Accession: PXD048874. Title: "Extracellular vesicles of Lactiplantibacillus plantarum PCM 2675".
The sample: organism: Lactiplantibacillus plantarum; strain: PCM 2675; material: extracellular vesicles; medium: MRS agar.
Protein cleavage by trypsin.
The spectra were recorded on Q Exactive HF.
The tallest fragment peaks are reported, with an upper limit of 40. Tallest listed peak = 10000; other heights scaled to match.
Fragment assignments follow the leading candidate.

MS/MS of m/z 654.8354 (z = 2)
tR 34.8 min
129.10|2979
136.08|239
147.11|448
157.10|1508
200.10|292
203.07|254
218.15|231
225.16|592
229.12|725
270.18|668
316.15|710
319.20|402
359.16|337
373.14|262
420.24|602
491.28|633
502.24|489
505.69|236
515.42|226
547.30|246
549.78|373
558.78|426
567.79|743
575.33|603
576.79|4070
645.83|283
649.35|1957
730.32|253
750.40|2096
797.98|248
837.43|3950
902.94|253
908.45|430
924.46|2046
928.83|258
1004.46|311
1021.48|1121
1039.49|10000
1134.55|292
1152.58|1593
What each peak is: 129.10: a2, 147.11: y1, 157.10: b2, 203.07: int(N[+0.9840]S), 218.15: y2, 229.12: int(IN[+0.9840]), 270.18: b3, 316.15: int(IN[+0.9840]S), 319.20: y3, 420.24: y4, 491.28: y5, 567.79: y12-H2O++, 576.79: y12++, 645.83: precursor-H2O++, 649.35: y7, 750.40: y8, 837.43: y9, 924.46: y10, 1021.48: y11-H2O, 1039.49: y11, 1134.55: y12-H2O, 1152.58: y12
Sequence: GVIN[+0.9840]SSTGTATTAK
Certainty: 99%
Also possible: none close
Mods: deamidation on N4; Calculated monoisotopic mass: 1307.6569 Da; Precursor error: -0.5 ppm; Explained intensity: 86%; Cleavages seen: 11 of 13; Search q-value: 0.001; Measured neutral mass: 1307.656 Da